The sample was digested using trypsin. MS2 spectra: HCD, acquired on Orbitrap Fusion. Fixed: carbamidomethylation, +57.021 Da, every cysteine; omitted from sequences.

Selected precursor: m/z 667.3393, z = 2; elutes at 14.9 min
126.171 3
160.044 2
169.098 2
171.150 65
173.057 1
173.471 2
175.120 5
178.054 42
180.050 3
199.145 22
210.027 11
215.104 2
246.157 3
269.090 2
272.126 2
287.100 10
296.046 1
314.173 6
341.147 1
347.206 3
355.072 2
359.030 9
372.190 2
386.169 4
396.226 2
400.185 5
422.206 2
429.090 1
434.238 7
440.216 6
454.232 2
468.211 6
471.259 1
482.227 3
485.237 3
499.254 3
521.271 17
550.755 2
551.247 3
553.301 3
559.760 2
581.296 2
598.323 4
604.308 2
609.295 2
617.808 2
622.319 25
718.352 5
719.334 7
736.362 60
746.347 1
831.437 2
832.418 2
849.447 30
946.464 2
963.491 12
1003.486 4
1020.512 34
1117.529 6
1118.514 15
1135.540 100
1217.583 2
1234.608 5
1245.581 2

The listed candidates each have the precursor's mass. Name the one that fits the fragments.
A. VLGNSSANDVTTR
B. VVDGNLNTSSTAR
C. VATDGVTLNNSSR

Best fit: B
Matching b and y ions: 4 for A, 17 for B and 3 for C.

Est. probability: 99%
Fragment annotation: 171.150 = a2 | 173.057 = int. DG | 175.120 = y1 | 199.145 = b2 | 215.104 = int. VD | 246.157 = y2 | 272.126 = int. VDG | 287.100 = int. DGN | 314.173 = b3 | 347.206 = y3 | 386.169 = int. VDGN | 400.185 = int. DGNL | 434.238 = y4 | 468.211 = b5-NH3 | 485.237 = b5 | 521.271 = y5 | 559.760 = y11-NH3^2+ | 581.296 = b6-NH3 | 598.323 = b6 | 604.308 = y6-H2O | 609.295 = y12-NH3^2+ | 617.808 = y12^2+ | 622.319 = y6 | 718.352 = y7-H2O | 719.334 = y7-NH3 | 736.362 = y7 | 831.437 = y8-H2O | 832.418 = y8-NH3 | 849.447 = y8 | 946.464 = y9-NH3 | 963.491 = y9 | 1003.486 = y10-NH3 | 1020.512 = y10 | 1117.529 = y11-H2O | 1118.514 = y11-NH3 | 1135.540 = y11 | 1217.583 = y12-NH3 | 1234.608 = y12